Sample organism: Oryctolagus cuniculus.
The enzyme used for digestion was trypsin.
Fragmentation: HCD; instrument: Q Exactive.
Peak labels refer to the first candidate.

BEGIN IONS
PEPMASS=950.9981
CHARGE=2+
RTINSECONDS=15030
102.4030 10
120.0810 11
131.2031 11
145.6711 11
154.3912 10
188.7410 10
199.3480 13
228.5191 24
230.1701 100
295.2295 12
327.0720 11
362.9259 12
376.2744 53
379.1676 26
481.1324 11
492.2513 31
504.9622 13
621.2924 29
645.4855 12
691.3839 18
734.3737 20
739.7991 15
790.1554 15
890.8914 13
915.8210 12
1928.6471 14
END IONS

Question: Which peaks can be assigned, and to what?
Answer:
y1 +K[+229.1629]	376.2744
y4 +AED	691.3839
b1 +[+229.1629]-C[+45.9877]	379.1676
b2 +L	492.2513
b3 +E	621.2924
b4 +L	734.3737
imm. F	120.0810
tag ion	230.1701

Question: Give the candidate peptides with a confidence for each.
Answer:
- [+229.1629]-C[+45.9877]LELFSELAEDK[+229.1629], probability 99%

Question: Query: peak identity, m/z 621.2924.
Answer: The peak at m/z 621.2924 is the ion b3, which here means the first 3 residues (CLE), charge 1+.

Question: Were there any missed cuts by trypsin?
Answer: Zero missed sites.

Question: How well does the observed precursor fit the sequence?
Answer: Since the calculated m/z is 950.9937, the error works out to +4.7 ppm.